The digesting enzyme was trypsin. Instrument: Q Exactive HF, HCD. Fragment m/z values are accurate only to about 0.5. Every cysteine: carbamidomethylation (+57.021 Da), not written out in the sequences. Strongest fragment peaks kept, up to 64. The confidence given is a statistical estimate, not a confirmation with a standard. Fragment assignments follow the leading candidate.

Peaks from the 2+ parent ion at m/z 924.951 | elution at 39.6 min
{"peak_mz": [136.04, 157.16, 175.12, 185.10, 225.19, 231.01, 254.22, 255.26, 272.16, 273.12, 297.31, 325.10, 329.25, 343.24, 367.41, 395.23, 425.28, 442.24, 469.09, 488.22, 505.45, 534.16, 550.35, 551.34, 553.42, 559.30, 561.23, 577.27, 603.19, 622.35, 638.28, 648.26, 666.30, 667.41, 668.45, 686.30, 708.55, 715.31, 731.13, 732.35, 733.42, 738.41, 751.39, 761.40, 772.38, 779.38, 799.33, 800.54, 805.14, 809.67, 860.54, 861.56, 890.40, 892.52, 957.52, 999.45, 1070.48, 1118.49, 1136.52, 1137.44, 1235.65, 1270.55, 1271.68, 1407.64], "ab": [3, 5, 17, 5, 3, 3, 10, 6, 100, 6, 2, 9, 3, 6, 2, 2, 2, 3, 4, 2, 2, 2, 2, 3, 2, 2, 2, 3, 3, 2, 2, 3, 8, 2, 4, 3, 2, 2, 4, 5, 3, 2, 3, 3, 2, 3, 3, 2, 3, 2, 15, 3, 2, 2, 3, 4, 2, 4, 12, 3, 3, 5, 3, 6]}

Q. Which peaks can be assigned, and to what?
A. 175.12 y1, 488.22 y4, 603.19 y5, 957.52 y8, 1070.48 y9, 1270.55 y11, 1407.64 y12, 185.10 b2, 343.24 b4, 442.24 b5, 666.30 b7, 892.52 b9, 325.10 b4-H2O, 561.23 b6-H2O, 648.26 b7-H2O, 761.40 b8-H2O, 551.34 a6, 638.28 a7, 254.22 b3-H2O or y2-H2O, 272.16 y2 or b3, 667.41 b7 isotope, 1271.68 y11 isotope

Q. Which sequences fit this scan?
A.
* AISAVHSLLCGHDTDPR, probability 0.99